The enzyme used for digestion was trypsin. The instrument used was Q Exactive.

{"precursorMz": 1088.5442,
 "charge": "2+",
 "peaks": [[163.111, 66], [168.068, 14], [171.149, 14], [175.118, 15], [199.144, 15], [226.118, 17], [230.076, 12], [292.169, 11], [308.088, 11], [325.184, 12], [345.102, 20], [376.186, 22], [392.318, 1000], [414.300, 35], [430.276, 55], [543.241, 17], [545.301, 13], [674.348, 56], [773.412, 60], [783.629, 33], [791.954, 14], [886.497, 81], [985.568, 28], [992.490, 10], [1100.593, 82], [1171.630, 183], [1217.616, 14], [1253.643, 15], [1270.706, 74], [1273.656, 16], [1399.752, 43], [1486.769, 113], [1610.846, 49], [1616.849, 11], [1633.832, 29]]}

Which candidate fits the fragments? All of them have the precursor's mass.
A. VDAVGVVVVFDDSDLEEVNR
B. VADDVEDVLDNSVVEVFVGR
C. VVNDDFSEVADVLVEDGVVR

(C)
Tally of matched b and y ions: 3 for A, 1 for B and 15 for C.

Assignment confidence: 99%
Ions assigned: 171.149 -> a2, 175.118 -> y1, 199.144 -> b2, 345.102 -> internal NDD, 430.276 -> y4, 543.241 -> b5, 545.301 -> y5, 674.348 -> y6, 773.412 -> y7, 886.497 -> y8, 985.568 -> y9, 1100.593 -> y10, 1171.630 -> y11, 1270.706 -> y12, 1399.752 -> y13, 1486.769 -> y14, 1633.832 -> y15